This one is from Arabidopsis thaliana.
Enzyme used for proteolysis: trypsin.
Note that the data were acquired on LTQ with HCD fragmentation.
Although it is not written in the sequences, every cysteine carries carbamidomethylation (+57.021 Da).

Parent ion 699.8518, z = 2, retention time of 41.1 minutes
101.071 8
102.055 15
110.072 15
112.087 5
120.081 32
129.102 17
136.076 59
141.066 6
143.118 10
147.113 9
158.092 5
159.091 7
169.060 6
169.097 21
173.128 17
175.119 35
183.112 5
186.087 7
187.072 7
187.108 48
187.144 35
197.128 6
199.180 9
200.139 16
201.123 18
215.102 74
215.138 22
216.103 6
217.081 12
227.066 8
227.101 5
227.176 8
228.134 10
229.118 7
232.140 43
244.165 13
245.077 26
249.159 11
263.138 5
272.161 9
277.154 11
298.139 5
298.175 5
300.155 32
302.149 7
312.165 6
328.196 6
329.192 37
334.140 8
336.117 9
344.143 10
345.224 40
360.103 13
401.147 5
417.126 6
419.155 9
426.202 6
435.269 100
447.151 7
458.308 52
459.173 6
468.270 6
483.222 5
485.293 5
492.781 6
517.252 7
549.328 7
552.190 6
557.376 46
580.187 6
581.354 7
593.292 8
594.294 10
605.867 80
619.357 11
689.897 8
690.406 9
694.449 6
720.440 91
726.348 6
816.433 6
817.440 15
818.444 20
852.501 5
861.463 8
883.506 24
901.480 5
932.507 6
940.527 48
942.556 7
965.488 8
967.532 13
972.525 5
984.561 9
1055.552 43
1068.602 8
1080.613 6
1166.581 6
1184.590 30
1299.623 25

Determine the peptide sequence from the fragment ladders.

The neutral mass of the precursor (m/z 699.8518, 2+) is 1397.689 Da.

Take water plus a proton (19.018) as the start and read the y series from the C-terminus:
y1 175.119: +156.101 = R
y2 232.140: +57.021 = G
y3 345.224: +113.084 = L/I
y4 458.308: +113.084 = L/I
y5 557.376: +99.068 = V
y6 720.440: +163.064 = Y
y7 883.506: +163.066 = Y
y8 940.527: +57.021 = G
y9 1055.552: +115.025 = D
y10 1184.590: +129.038 = E
y11 1299.623: +115.033 = D
MH+ minus the last y ion: 99.07 = V

b ladder from the N-terminus, baseline proton = 1.007:
b2 215.102: +214.095 = a gap that may be D + V (this step gives no order)
b3 344.143: +129.041 = E
b4 459.173: +115.030 = D

Result: VDEDGYYVILGR, 1397.683 Da (calculated). The ladders do not distinguish L from I.

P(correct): 99%
Peak identities: 102.055: Imm-E, 112.087: Imm-R-NH3, 136.076: Imm-Y, 158.092: y1-NH3, 175.119: y1, 187.108: a2, 199.180: internal IL-CO, 215.102: b2, 217.081: internal DE-CO, 227.066: internal DE-H2O, 227.176: internal IL, 232.140: y2, 245.077: internal DE, 263.138: internal YV, 328.196: y3-NH3, 336.117: internal DGY, 344.143: b3, 345.224: y3, 360.103: internal DED, 417.126: internal DEDG, 426.202: internal YYV, 458.308: y4, 459.173: b4, 483.222: internal GYYV, 557.376: y5, 720.440: y6, 883.506: y7, 940.527: y8, 1055.552: y9, 1166.581: y10-H2O, 1184.590: y10, 1299.623: y11